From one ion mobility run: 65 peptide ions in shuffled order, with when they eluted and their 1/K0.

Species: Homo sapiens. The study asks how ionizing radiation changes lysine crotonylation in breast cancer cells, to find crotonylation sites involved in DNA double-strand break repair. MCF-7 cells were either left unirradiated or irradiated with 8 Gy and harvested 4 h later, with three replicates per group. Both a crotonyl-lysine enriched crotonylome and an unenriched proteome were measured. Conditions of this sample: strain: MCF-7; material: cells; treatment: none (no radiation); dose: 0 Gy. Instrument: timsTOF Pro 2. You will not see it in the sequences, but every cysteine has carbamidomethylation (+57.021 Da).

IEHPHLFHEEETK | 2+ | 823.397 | 7.9 min | 1.085
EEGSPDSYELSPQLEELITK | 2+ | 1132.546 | 68.6 min | 1.234
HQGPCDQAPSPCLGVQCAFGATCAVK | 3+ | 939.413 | 42.5 min | 0.999
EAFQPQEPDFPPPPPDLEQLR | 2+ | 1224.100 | 67.4 min | 1.287
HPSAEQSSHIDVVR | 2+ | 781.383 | 6.4 min | 1.077
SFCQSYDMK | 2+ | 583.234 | 13.5 min | 0.914
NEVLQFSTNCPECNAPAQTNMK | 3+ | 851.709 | 37.1 min | 0.956
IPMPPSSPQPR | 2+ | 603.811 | 20.3 min | 0.926
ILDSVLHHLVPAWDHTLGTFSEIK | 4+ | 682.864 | 77.8 min | 0.966
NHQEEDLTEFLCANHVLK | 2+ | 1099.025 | 49.7 min | 1.237
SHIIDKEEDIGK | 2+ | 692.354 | 7.0 min | 1.021
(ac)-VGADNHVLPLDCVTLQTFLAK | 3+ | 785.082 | 79.8 min | 0.972
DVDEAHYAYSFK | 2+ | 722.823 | 24.5 min | 0.997
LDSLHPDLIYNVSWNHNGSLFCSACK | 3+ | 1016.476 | 62.9 min | 1.053
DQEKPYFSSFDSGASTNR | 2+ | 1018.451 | 27.4 min | 1.158
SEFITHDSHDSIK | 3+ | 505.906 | 7.7 min | 0.792
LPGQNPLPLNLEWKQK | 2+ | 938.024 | 40.0 min | 1.123
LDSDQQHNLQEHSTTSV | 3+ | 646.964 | 9.8 min | 0.849
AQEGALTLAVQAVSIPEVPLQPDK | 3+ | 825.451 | 79.4 min | 0.972
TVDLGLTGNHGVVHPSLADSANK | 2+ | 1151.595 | 32.7 min | 1.317
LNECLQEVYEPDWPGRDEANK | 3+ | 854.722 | 45.0 min | 0.993
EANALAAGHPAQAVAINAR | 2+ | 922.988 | 21.4 min | 1.188
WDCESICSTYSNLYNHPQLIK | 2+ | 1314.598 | 55.8 min | 1.325
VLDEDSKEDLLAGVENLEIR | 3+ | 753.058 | 65.2 min | 1.015
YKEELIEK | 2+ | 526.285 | 7.6 min | 0.863
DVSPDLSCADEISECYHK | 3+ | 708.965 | 35.4 min | 0.965
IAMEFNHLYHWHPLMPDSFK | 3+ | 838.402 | 58.6 min | 1.050
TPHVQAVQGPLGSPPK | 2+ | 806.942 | 18.6 min | 1.060
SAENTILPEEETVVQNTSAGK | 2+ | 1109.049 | 41.7 min | 1.223
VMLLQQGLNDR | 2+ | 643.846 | 34.3 min | 0.978
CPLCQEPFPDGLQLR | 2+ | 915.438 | 56.0 min | 1.123
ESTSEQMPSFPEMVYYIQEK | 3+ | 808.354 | 75.7 min | 0.927
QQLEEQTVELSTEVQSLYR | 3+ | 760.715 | 64.4 min | 1.019
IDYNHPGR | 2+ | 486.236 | 5.2 min | 0.814
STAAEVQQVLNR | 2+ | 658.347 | 26.3 min | 0.958
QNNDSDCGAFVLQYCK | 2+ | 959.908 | 36.6 min | 1.120
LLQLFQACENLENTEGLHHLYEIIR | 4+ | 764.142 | 76.8 min | 1.021
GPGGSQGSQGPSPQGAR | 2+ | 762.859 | 3.8 min | 0.980
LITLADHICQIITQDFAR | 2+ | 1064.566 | 80.0 min | 1.292
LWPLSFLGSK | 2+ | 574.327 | 75.8 min | 0.886
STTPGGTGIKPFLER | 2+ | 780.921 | 26.6 min | 1.067
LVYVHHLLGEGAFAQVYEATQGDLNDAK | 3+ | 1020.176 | 63.8 min | 1.094
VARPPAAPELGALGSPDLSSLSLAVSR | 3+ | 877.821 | 69.8 min | 1.010
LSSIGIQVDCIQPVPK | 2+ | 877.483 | 51.3 min | 1.129
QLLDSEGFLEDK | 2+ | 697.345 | 46.9 min | 0.999
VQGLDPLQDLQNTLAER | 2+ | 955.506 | 74.3 min | 1.186
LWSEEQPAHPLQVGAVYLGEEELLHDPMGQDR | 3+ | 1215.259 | 72.2 min | 1.333
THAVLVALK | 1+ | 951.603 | 13.9 min | 1.115
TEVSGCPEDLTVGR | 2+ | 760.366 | 23.4 min | 1.040
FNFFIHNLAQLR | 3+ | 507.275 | 60.8 min | 0.806
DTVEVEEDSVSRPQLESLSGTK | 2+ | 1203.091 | 37.5 min | 1.294
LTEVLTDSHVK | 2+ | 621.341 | 14.3 min | 0.975
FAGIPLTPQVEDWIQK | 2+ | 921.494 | 77.3 min | 1.130
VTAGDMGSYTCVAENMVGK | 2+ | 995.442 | 50.2 min | 1.181
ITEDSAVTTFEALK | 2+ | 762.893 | 47.9 min | 1.050
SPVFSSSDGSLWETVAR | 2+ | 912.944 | 57.5 min | 1.125
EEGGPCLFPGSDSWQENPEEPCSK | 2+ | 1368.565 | 51.6 min | 1.326
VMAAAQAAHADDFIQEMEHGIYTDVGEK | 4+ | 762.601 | 68.3 min | 0.977
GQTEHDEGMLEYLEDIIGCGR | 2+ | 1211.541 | 81.9 min | 1.289
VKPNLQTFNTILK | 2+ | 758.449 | 39.9 min | 1.055
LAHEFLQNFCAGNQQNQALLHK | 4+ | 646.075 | 38.5 min | 0.927
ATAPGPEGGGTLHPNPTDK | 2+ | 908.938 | 9.8 min | 1.107
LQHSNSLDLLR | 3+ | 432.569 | 21.9 min | 0.771
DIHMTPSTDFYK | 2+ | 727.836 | 31.5 min | 1.026
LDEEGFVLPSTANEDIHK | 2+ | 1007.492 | 41.8 min | 1.225